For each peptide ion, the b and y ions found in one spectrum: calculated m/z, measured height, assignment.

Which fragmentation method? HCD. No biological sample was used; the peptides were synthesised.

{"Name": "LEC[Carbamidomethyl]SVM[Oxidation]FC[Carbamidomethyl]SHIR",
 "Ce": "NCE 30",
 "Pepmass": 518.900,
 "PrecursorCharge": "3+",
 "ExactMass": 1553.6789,
 "peaks": [[175.119, 62, "y1"], [243.134, 100, "b2"], [288.203, 28, "y2"], [336.666, 10, "y5++"], [425.262, 11, "y3"], [483.718, 62, "y7++"], [512.294, 49, "y4"], [533.252, 46, "y8++"], [576.768, 53, "y9++"], [656.783, 98, "y10++"], [672.325, 67, "y5"], [819.393, 89, "y6"], [966.428, 62, "y7"]]}

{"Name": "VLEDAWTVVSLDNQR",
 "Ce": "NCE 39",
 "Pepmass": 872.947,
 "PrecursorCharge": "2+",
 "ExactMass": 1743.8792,
 "peaks": [[175.119, 47, "y1"], [213.160, 32, "b2"], [303.178, 11, "y2"], [417.220, 100, "y3"], [457.229, 8, "b4"], [528.266, 5, "b5"], [532.247, 19, "y4"], [645.331, 15, "y5"], [732.363, 62, "y6"], [815.393, 4, "b7"], [831.432, 67, "y7"], [930.500, 35, "y8"], [1013.530, 4, "b9"], [1031.548, 72, "y9"], [1217.627, 41, "y10"], [1288.664, 12, "y11"], [1403.691, 8, "y12"], [1532.734, 5, "y13"]]}

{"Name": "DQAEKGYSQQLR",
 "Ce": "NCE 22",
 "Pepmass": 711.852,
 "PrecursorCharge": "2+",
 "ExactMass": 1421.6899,
 "peaks": [[175.119, 10, "y1"], [244.093, 23, "b2"], [288.203, 3, "y2"], [315.130, 18, "b3"], [416.262, 3, "y3"], [444.173, 33, "b4"], [490.270, 15, "y8++"], [544.320, 3, "y4"], [554.791, 11, "y9++"], [572.267, 7, "b5"], [590.309, 35, "y10++"], [629.289, 4, "b6"], [631.352, 15, "y5"], [654.339, 100, "y11++"], [792.352, 9, "b7"], [794.416, 11, "y6"], [851.437, 66, "y7"], [879.384, 1, "b8"], [979.532, 26, "y8"], [1179.612, 8, "y10"], [1248.585, 4, "b11"]]}

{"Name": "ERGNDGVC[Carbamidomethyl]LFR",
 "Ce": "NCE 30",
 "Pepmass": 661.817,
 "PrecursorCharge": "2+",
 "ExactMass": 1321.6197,
 "peaks": [[175.119, 35, "y1"], [286.151, 10, "b2"], [322.187, 5, "y2"], [435.271, 8, "y3"], [444.685, 4, "b8++"], [572.242, 85, "b5"], [574.761, 4, "b10++"], [595.302, 14, "y4"], [597.296, 93, "y10++"], [728.332, 10, "b7"], [751.392, 100, "y6"], [866.419, 8, "y7"], [888.363, 5, "b8"], [1001.447, 9, "b9"], [1037.483, 33, "y9"], [1148.515, 16, "b10"]]}

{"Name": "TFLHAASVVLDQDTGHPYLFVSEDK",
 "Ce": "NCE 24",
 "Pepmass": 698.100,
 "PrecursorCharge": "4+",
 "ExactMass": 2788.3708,
 "peaks": [[249.123, 2, "b2"], [262.140, 2, "y2"], [414.224, 8, "b8++"], [463.758, 15, "b9++"], [478.214, 5, "y4"], [520.300, 8, "b10++"], [549.279, 2, "y9++"], [577.283, 4, "y5"], [577.814, 3, "b11++"], [584.269, 6, "y15+++"], [621.964, 15, "y16+++"], [641.341, 6, "b6"], [646.320, 2, "y11++"], [654.986, 3, "y17+++"], [689.350, 2, "b19+++"], [696.843, 12, "y12++"], [724.351, 4, "y6"], [728.373, 11, "b7"], [754.357, 20, "y13++"], [818.386, 31, "y14++"], [827.441, 34, "b8"], [847.759, 3, "y23+++"], [875.900, 100, "y15++"], [926.509, 42, "b9"], [932.442, 75, "y16++"], [981.976, 11, "y17++"], [1031.510, 2, "y18++"], [1033.521, 2, "b19++"], [1039.594, 4, "b10"], [1097.551, 10, "y9"], [1154.620, 2, "b11"], [1392.679, 2, "y12"]]}

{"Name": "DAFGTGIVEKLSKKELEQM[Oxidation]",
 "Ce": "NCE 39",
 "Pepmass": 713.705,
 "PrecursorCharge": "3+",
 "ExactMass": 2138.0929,
 "peaks": [[166.053, 97, "y1"], [187.071, 100, "b2"], [294.112, 40, "y2"], [334.140, 18, "b3"], [391.161, 11, "b4"], [423.154, 5, "y3"], [536.238, 5, "y4"], [561.297, 5, "y9++"], [625.345, 10, "y10++"], [665.281, 6, "y5"], [689.866, 13, "y11++"], [739.400, 19, "y12++"], [793.376, 18, "y6"], [824.453, 24, "y14++"], [874.977, 13, "y15++"], [903.487, 40, "y16++"], [921.471, 13, "y7"], [977.022, 9, "y17++"], [1008.503, 31, "y8"], [1121.587, 24, "y9"], [1249.682, 10, "y10"], [1378.725, 7, "y11"]]}

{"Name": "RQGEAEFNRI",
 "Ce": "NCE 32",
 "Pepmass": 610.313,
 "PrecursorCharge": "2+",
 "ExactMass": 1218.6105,
 "peaks": [[132.102, 4, "y1"], [285.167, 8, "b2"], [288.203, 6, "y2"], [342.188, 4, "b3"], [402.246, 4, "y3"], [471.231, 40, "b4"], [542.268, 22, "b5"], [544.765, 73, "b9++"], [549.314, 43, "y4"], [671.311, 100, "b6"], [678.357, 7, "y5"], [749.394, 32, "y6"], [818.379, 37, "b7"], [878.437, 5, "y7"], [932.422, 36, "b8"], [935.458, 34, "y8"], [1063.517, 39, "y9"]]}

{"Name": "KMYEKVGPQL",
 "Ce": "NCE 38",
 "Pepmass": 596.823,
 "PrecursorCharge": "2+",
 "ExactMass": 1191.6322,
 "peaks": [[132.102, 11, "y1"], [260.143, 18, "b2"], [260.160, 6, "y2"], [357.213, 100, "y3"], [414.235, 61, "y4"], [423.206, 13, "b3"], [467.247, 6, "b8++"], [513.303, 28, "y5"], [552.249, 35, "b4"], [641.398, 53, "y6"], [680.344, 11, "b5"], [770.441, 25, "y7"], [779.412, 7, "b6"], [836.433, 10, "b7"], [933.486, 55, "b8"], [933.504, 55, "y8"], [1064.544, 24, "y9"]]}

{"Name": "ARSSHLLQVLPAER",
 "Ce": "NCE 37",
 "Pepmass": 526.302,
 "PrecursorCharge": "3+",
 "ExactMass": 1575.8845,
 "peaks": [[158.092, 3, "b3++"], [175.119, 26, "y1"], [236.629, 10, "y4++"], [270.138, 47, "b5++"], [293.171, 1, "y5++"], [304.162, 2, "y2"], [326.680, 46, "b6++"], [375.199, 5, "y3"], [383.222, 23, "b7++"], [402.210, 6, "b4"], [447.251, 40, "b8++"], [472.251, 73, "y4"], [496.785, 5, "b9++"], [539.268, 100, "b5"], [585.336, 32, "y5"], [652.353, 25, "b6"], [684.404, 33, "y6"], [753.431, 1, "y13++"], [765.437, 18, "b7"], [812.462, 30, "y7"], [893.495, 5, "b8"], [925.547, 12, "y8"], [992.564, 1, "b9"], [1038.631, 1, "y9"], [1105.648, 1, "b10"]]}